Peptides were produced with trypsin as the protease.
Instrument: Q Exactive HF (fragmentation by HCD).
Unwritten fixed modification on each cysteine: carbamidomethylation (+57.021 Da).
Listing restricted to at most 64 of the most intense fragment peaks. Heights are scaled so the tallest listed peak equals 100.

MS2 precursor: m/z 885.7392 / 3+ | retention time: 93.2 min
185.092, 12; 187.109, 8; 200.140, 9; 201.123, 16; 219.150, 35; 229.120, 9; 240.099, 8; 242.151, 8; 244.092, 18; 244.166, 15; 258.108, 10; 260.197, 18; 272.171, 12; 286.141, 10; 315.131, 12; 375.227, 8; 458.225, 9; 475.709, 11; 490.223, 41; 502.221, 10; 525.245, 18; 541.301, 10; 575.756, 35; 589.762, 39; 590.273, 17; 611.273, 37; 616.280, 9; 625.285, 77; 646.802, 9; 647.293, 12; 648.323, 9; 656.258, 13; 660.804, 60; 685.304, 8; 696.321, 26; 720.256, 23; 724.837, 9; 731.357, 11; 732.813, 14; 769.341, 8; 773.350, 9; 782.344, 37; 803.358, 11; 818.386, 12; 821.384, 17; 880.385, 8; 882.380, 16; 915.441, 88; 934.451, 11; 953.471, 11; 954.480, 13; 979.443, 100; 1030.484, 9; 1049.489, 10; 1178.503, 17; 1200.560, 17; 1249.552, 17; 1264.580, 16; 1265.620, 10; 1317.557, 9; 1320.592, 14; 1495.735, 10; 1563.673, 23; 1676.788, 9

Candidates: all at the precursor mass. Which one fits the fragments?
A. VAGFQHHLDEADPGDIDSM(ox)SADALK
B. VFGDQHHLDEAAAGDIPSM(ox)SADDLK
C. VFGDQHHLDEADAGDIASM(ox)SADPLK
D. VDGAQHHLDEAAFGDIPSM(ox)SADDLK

Choice B (VFGDQHHLDEAAAGDIPSM(ox)SADDLK). Ion types: b and y; matched: 3 for A, 22 for B, 9 for C and 12 for D.

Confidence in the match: 98%
Explained peaks: 185.092 (int. PS) | 201.123 (int. LD-CO) | 219.150 (a2) | 229.120 (int. LD) | 244.092 (int. DQ) | 260.197 (y2) | 286.141 (int. GDI) | 315.131 (int. AAGD) | 375.227 (y3) | 458.225 (y9-CH4SO²⁺) | 490.223 (y9²⁺) | 525.245 (b9²⁺) | 589.762 (b10²⁺) | 616.280 (b11-H2O²⁺) | 625.285 (b11²⁺) | 648.323 (y6) | 660.804 (b12²⁺) | 696.321 (b13²⁺) | 724.837 (b14²⁺) | 731.357 (y7-CH4SO) | 773.350 (b15-H2O²⁺) | 782.344 (b15²⁺) | 803.358 (b7-H2O) | 818.386 (y8-CH4SO) | 821.384 (b7) | 882.380 (y8) | 915.441 (y9-CH4SO) | 934.451 (b8) | 979.443 (y9) | 1049.489 (b9) | 1178.503 (b10) | 1249.552 (b11) | 1264.580 (y12) | 1320.592 (b12) | 1563.673 (b15) | 1676.788 (b16)